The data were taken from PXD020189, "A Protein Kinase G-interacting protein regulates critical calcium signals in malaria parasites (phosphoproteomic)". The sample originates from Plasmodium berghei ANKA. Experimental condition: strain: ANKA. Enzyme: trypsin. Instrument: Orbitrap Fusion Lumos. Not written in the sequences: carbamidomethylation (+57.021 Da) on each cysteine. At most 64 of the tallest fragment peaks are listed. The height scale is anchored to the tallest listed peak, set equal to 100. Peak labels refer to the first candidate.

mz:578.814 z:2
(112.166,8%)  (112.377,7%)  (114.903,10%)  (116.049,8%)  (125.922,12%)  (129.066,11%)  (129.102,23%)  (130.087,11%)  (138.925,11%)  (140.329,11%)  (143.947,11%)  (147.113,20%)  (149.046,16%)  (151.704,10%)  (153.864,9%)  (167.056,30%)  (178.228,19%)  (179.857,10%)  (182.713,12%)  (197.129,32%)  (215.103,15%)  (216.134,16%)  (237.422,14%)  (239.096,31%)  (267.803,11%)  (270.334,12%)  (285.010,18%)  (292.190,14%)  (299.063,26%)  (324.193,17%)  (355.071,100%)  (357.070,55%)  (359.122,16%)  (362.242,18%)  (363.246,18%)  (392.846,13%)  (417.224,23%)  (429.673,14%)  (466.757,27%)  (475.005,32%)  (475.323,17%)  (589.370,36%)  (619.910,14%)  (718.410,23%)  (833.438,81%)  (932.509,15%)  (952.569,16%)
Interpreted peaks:
m/z 147.11: y_1
m/z 362.24: y_3
m/z 475.32: y_4
m/z 589.37: y_5
m/z 718.41: y_6
m/z 833.44: y_7
m/z 417.22: y_7++
m/z 932.51: y_8
m/z 466.76: y_8++
m/z 324.19: b_3
m/z 129.10: y_1-H2O
m/z 130.09: y_1-NH3
m/z 197.13: a_2
m/z 359.12: internal DEN
Candidate: (-17.03)-QIVDENISKK (secure, 99%)
Modified residues: cyclisation to pyroglutamate on the N-terminus
Elemental formula: C50H85N13O18
Theoretical neutral mass: 1155.6136 Da
Matched intensity: 37%
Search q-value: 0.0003
From protein: Structural maintenance of chromosomes protein (PBANKA_1108700, A0A509ALR5)
Protein positions: 1031-1040
Protein's organism: Plasmodium berghei
Measured neutral mass: 1155.613 Da
Residues the ladder does not order: Q1-I2, S8-K9